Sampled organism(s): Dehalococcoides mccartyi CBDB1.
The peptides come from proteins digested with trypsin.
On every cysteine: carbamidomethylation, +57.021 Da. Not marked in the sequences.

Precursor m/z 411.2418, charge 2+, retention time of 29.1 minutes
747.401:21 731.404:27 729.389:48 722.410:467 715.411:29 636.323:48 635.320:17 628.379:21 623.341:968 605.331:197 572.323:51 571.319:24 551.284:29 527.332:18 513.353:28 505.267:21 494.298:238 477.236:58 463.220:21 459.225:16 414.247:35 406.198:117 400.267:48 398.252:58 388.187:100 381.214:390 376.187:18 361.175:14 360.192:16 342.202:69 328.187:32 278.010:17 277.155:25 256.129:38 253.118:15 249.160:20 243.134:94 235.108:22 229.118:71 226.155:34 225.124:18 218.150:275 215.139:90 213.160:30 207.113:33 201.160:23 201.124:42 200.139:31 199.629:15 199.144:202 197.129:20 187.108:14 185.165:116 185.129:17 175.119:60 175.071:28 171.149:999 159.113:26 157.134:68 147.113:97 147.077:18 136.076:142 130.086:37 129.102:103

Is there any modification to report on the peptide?
No modifications to list.

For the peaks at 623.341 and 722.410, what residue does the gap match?
With a residue mass of 99.068, valine (V) matches the gap of 99.069.

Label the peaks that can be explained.
147.113 y(1)+ +K; 218.150 y(2)+ +A; 381.214 y(3)+ +Y; 494.298 y(4)+ +I; 623.341 y(5)+ +E; 722.410 y(6)+ +V; 199.144 b(2)+ +VV; 328.187 b(3)+ +E; 129.102 y(1)-H2O+; 130.086 y(1)-NH3+; 200.139 y(2)-H2O+; 201.124 y(2)-NH3+; 605.331 y(5)-H2O+; 171.149 a(2)+; 207.113 int(YA-CO); 215.139 int(EI-CO); 225.124 int(EI-H2O); 229.118 int(VE); 235.108 int(YA); 243.134 int(EI); 249.160 int(IY-CO); 277.155 int(IY); 342.202 int(VEI); 388.187 int(EIY-H2O); 406.198 int(EIY); 477.236 int(EIYA); 505.267 int(VEIY); 136.076 imm Y

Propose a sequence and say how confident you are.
{"VVEIYAK": 0.99}

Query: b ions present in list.
b2 and b3.